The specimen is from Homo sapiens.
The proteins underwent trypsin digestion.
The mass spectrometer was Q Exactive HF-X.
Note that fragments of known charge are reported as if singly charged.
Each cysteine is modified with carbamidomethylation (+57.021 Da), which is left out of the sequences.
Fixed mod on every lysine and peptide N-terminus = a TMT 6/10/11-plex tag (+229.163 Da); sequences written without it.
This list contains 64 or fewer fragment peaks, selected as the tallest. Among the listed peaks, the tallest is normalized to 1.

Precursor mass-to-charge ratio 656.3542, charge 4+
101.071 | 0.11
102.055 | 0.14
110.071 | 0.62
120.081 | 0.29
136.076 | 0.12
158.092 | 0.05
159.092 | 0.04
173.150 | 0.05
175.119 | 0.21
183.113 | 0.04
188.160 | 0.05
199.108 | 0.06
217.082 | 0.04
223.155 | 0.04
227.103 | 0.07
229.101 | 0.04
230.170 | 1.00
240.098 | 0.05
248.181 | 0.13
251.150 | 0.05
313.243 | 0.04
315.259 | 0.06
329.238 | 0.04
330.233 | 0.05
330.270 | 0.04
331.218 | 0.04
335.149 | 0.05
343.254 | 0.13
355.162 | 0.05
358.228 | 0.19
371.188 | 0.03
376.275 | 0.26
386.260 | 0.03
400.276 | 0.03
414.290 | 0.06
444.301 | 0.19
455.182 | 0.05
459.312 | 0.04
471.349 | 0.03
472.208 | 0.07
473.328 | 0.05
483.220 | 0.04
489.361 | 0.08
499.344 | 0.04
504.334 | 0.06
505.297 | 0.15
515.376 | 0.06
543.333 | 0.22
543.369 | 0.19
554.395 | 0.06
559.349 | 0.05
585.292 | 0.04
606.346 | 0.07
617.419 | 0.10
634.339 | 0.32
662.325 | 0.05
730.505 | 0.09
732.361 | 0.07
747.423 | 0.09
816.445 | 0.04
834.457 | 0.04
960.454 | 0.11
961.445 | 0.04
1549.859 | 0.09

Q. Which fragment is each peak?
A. y1 +R = 175.119 | y2 +C = 335.149 | y3 +H = 472.208 | y4 +L = 585.292 | y5 +F = 732.361 | y7 +PM = 960.454 | b1 +Q = 358.228 | b2 +F = 505.297 | b3 +E = 634.339 | b4 +L = 747.423 | b5 +S = 834.457 | b9 = 1549.859 | y1-NH3 = 158.092 | y3-NH3 = 455.182 | b5-H2O = 816.445 | a1 = 330.233 | a3 = 606.346 | Imm-Q = 101.071 | Imm-E = 102.055 | Imm-H = 110.071 | Imm-F = 120.081 | whole tag = 230.170

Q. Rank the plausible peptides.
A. QFELSEQTKLPMFLHCR
Confidence in the match: 0.99
Could also be: -

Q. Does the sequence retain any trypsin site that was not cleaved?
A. 1 altogether: after K9.

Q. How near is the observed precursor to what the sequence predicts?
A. Computed m/z 656.3539, giving +0.5 ppm error.

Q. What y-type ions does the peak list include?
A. y1, y2, y3, y4, y5 and y7.

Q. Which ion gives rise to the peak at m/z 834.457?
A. Assignment for m/z 834.457: b5, i.e. the first 5 residues (QFELS), charge 1+.